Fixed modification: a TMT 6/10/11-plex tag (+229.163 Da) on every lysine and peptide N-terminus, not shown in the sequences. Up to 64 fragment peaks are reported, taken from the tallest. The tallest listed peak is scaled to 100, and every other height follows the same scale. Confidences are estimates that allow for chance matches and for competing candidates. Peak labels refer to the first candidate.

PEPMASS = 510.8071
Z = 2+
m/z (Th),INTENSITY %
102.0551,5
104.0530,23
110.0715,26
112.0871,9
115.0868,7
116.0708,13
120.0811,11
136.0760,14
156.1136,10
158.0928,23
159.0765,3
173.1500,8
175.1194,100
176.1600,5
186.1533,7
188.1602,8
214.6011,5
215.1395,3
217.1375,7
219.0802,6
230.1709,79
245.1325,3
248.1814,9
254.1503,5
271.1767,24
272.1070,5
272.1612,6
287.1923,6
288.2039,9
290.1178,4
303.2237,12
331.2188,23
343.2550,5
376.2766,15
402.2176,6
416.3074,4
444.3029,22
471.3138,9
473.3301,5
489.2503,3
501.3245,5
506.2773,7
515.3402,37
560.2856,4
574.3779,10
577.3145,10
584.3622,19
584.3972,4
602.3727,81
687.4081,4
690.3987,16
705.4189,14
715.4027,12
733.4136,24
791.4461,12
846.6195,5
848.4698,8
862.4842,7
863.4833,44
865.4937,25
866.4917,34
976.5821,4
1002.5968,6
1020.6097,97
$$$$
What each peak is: M immonium = 104.0530; R-NH3 immonium = 112.0871; y1-NH3 = 158.0928; int. AS = 159.0765; y1 = 175.1194; int. ML-CO = 217.1375; int. SM = 219.0802; cleaved tag = 230.1709; int. ML = 245.1325; int. LAS-H2O = 254.1503; y2-NH3 = 271.1767; int. ASM-H2O = 272.1070; int. LAS = 272.1612; y2 = 288.2039; int. ASM = 290.1178; a1 = 303.2237; b1 = 331.2188; y3-NH3 = 402.2176; a2 = 416.3074; b2 = 444.3029; y4-NH3 = 489.2503; y4 = 506.2773; b3 = 515.3402; y5-NH3 = 560.2856; a4 = 574.3779; y5 = 577.3145; b4-H2O = 584.3622; b4 = 602.3727; y6 = 690.3987; a5 = 705.4189; b5-H2O = 715.4027; b5 = 733.4136; precursor = 1020.6097
Rank 1: TLASMLR
Assignment confidence: very strong
Alternative assignments: none found
PTMs: only the fixed ones | Calculated mass: 1019.6000 Da | Error: -0.4 ppm | Bonds covered: 6 of 6 | Stretches of unproven order: none

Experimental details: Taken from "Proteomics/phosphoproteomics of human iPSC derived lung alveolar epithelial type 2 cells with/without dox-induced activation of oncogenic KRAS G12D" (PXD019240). The sample was prepared from Homo sapiens. Recorded for this sample: strain: iPSC line with NKX2-1 GFP and SFTPC tdTomato reporters; material: iPSC-derived alveolar epithelial type 2 cells; genotype: doxycycline-inducible KRAS G12D in AAVS1; extract: whole proteome; tmt mix: doxycycline vs vehicle. Proteins were cut into peptides with trypsin. MS used: Q Exactive HF-X. The peak lists were processed by MaxQuant, which moves fragments of known charge to their 1+ m/z.